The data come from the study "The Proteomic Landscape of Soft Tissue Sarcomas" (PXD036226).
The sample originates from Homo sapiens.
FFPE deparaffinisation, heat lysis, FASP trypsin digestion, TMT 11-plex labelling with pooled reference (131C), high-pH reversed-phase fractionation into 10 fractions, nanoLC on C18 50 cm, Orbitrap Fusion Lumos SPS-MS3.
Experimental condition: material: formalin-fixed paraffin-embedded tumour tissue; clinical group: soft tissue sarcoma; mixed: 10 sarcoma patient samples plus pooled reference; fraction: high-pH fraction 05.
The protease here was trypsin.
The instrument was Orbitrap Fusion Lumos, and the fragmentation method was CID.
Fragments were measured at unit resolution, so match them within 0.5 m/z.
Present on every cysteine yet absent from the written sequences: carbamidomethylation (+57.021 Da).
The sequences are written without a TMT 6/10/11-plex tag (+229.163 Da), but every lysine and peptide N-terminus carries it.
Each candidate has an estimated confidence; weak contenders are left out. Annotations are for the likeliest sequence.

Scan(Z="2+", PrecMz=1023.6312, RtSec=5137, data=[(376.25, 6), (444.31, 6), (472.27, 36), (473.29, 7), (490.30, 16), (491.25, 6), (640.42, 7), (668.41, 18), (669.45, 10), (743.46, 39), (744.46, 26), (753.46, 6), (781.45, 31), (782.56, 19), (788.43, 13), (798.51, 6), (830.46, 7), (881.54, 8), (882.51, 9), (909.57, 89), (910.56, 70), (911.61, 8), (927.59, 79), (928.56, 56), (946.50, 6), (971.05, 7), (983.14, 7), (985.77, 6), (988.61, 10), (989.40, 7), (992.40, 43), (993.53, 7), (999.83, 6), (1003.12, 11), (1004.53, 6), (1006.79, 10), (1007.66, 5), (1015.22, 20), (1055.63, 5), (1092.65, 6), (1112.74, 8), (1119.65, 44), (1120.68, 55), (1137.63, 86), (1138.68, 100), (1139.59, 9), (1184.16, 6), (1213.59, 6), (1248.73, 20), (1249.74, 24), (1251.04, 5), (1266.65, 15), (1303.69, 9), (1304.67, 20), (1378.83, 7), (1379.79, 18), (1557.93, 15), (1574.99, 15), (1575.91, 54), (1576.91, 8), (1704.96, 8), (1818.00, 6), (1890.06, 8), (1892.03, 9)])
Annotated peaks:
| m/z | ion |
|---|---|
| 376.25 | y1 +K |
| 490.30 | y3 +GG |
| 743.46 | y6 +PGV |
| 830.46 | y7 +S |
| 927.59 | y8 +P |
| 1137.63 | y10 +PL |
| 1378.83 | y12 +LQ |
| 1574.99 | y14 +PV |
| 788.43 | y14^2 |
| 472.27 | b2 +LQ[Deamidated] |
| 668.41 | b4 +PV |
| 781.45 | b5 +L |
| 909.57 | b6 +Q |
| 1006.79 | b7 +P |
| 1119.65 | b8 +L |
| 1303.69 | b10 +PS |
| 1120.68 | y10-NH3 |
| 1248.73 | y11-NH3 |
| 1557.93 | y14-NH3 |
| 988.61 | b7-H2O |
| 444.31 | a2 |
| 640.42 | a4 |
| 753.46 | a5 |
| 881.54 | a6 |
| 491.25 | y3+i |
| 782.56 | b5+i |
| 928.56 | y8+i |
| 1007.66 | b7+i |
Putative peptide: LQ[Deamidated]PVLQPLPSPGVGGK
Match probability: 95%
Lower-ranked matches: none
Elemental formula: C89[13C]8H162N20[15N]2O25
Precursor error: +9.2 ppm
Bond coverage: 10 of 15
Residues whose order the peaks leave open: L1-Q2, P3-V4, P11-V13